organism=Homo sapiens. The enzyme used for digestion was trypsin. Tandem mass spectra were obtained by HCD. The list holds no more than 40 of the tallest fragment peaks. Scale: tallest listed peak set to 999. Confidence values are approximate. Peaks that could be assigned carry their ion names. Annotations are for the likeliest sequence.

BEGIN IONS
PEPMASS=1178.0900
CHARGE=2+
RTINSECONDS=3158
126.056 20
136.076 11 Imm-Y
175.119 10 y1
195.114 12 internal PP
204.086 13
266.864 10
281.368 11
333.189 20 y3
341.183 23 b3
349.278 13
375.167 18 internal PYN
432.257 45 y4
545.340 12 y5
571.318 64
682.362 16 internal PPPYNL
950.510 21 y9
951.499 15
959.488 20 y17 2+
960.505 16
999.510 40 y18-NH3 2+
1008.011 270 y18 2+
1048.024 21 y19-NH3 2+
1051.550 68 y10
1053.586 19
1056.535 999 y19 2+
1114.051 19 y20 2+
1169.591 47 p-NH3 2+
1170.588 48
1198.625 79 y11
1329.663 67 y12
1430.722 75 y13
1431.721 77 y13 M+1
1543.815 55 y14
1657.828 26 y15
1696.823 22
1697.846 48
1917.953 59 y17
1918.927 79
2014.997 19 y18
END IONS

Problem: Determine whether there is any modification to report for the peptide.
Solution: No, none.

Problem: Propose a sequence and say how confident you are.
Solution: KDPPPYNLTMFTGNAYIVASR, 99%

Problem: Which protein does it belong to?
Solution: Beta-1,3-galactosyl-O-glycosyl-glycoprotein beta-1,6-N-acetylglucosaminyltransferase 3 (GCNT3, O95395), residues 283 to 303.

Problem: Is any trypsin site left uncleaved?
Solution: 1, after K1.

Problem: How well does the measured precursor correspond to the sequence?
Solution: The expected m/z is 1178.0937, making the error -3.2 ppm.